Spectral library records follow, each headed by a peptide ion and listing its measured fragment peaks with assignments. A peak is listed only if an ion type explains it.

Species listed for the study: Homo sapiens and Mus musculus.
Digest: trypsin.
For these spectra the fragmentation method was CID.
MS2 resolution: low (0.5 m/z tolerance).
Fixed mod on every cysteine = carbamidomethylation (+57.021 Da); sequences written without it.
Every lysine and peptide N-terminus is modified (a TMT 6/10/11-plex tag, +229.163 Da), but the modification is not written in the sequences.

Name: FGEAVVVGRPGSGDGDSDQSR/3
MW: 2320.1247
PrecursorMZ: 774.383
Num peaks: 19
372.12 5 y3-H2O
390.20 18 y3
505.33 5 y4
563.28 7 b3
573.04 31 b9²⁺
589.33 10 y12²⁺
592.33 52 y5
593.35 11 y5+i
634.34 7 b4
733.36 19 b5
764.20 29 y7
779.44 6 b14²⁺
832.32 12 b6
833.22 6 b6+i
865.89 100 b16²⁺
966.64 51 b18²⁺
973.22 22 y20²⁺
1074.23 16 b20²⁺
1177.32 9 y12
Reliability: secure

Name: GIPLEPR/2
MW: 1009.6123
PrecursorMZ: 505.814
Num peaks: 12
175.09 9 y1
254.09 5 y2-H2O
255.14 8 y2-NH3
272.11 100 y2
372.22 5 a2
400.26 20 b2
401.21 3 y3
496.94 22 precursor-H2O²⁺
514.09 15 y4
610.37 7 b4
611.36 11 y5
711.44 10 a5
Reliability: probable

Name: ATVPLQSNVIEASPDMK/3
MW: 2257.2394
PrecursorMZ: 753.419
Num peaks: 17
376.19 23 y1
501.14 47 b3
502.22 20 b3+i
560.05 11 y8²⁺
570.72 85 b9²⁺
626.59 42 b10²⁺
691.58 32 b11²⁺
719.21 100 y4
727.41 89 b12²⁺
747.55 10 precursor-H2O³⁺
770.63 74 b13²⁺
806.26 48 y5
877.32 25 y6
878.48 15 y6+i
1006.43 14 y7
1007.62 8 y7+i
1040.47 12 b8
Reliability: secure

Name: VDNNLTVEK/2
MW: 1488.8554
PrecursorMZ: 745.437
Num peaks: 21
329.24 10 b1
376.22 30 y1
444.25 45 b2
505.26 15 y2
558.21 6 b3
604.23 10 y3
672.24 20 b4
705.44 22 y4
706.43 10 y4+i
736.87 100 precursor-H2O²⁺
757.41 5 a5
785.46 15 b5
886.36 7 b6
932.55 12 y6
985.54 12 b7
986.67 6 b7+i
1046.48 50 y7
1114.47 26 b8
1115.55 14 b8+i
1161.55 15 y8
1162.61 7 y8+i
Reliability: secure